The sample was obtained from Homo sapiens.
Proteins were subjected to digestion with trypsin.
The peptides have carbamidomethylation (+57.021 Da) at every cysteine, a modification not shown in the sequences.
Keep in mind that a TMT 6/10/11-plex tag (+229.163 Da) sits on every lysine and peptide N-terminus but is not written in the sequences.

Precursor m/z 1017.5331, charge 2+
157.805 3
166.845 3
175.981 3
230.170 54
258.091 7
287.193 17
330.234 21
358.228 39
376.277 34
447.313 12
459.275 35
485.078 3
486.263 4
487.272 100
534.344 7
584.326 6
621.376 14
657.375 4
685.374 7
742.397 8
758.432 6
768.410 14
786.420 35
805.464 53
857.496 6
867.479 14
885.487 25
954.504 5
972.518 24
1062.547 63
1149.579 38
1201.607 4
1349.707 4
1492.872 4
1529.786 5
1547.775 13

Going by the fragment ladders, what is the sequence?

The 2+ precursor ion, m/z 1017.5331, has neutral mass 2033.052 Da.

y ladder, read from the C-terminal end, beginning with water plus a proton (19.018):
y1 376.277: +357.259 = K(+229.16)
y2 447.313: +71.036 = A
y3 534.344: +87.031 = S
y4 621.376: +87.032 = S
y6 805.464: +184.088 = a gap (could be P + S, in either order)
y8 1062.547: +257.083 = a gap (could be C(+57.02) + P, or E + Q, in either order)
y9 1149.579: +87.032 = S
y11 1349.707: +200.128 = a gap (could be L/I + S, or T + V, in either order)
Delta (MH+ - last y): 684.35 = residues left unassigned

b series, reading in from the N-terminus, initial value a proton (1.007):
b1 287.193: +286.186 = G with the terminal +229.16
b2 358.228: +71.035 = A
b3 487.272: +129.044 = E
b4 584.326: +97.054 = P
b5 685.374: +101.048 = T
b6 786.420: +101.046 = T
b7 885.487: +99.067 = V
b8 972.518: +87.031 = S

Together the steps give GAEPTTVS{257.083}{184.088}SSAK, with each open stretch written as its mass.

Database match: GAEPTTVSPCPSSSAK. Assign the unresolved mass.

257.083: PC[Carbamidomethyl], 257.083 by calculation
184.088: PS, 184.085 by calculation
Total: 2033.051 Da calculated, 2033.052 Da from the precursor.

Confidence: 99%
Identified fragments: 230.170 (whole tag), 258.091 (PC internal), 287.193 (b1), 330.234 (a2), 358.228 (b2), 376.277 (y1), 447.313 (y2), 459.275 (a3), 487.272 (b3), 534.344 (y3), 584.326 (b4), 621.376 (y4), 657.375 (a5), 685.374 (b5), 768.410 (b6-H2O), 786.420 (b6), 805.464 (y6), 857.496 (a7), 867.479 (b7-H2O), 885.487 (b7), 954.504 (b8-H2O), 972.518 (b8), 1062.547 (y8), 1149.579 (y9), 1349.707 (y11), 1529.786 (y13-H2O), 1547.775 (y13)